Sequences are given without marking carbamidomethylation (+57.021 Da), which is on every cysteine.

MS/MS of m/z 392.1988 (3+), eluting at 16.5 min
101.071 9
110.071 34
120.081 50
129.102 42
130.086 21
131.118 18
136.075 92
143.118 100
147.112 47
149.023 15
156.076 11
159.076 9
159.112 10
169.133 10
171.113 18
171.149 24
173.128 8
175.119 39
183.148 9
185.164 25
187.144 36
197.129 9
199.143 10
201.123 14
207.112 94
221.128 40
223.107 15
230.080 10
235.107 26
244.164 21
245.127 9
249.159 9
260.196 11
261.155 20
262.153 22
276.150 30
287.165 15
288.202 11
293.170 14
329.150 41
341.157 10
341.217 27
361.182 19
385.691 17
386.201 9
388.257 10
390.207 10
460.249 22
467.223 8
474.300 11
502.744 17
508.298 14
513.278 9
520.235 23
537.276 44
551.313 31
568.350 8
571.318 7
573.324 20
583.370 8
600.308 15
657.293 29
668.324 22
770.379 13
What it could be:
  GLAYLHEESR (99%)
Mods: none | Explained intensity: 32% | Backbone bonds with an ion: 7 of 9 | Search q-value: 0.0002 | Observed mass: 1173.575 Da | Order taken from the database: G1-L2
Assigned peaks: 143.118 (a(2)) | 136.075 (immonium Y) | 329.150 (y(5)²⁺) | 175.119 (y(1)) | 110.071 (immonium H) | 657.293 (y(5)) | 520.235 (y(4)) | 262.153 (y(2)) | 171.113 (b(2)) | 385.691 (y(6)²⁺) | 502.744 (y(8)²⁺) | 770.379 (y(6)) | 386.201 (precursor-H2O³⁺) | 245.127 (y(2)-NH3) | 467.223 (y(7)²⁺)

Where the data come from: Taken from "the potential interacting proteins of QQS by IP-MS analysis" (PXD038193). Sampled organism(s): Arabidopsis thaliana. Conditions of this sample: material: anthers; time: flower stage 12-15; genotype: wild type; extract: anti-FLAG immunoprecipitation. Digestion: trypsin. These are HCD spectra acquired on LTQ.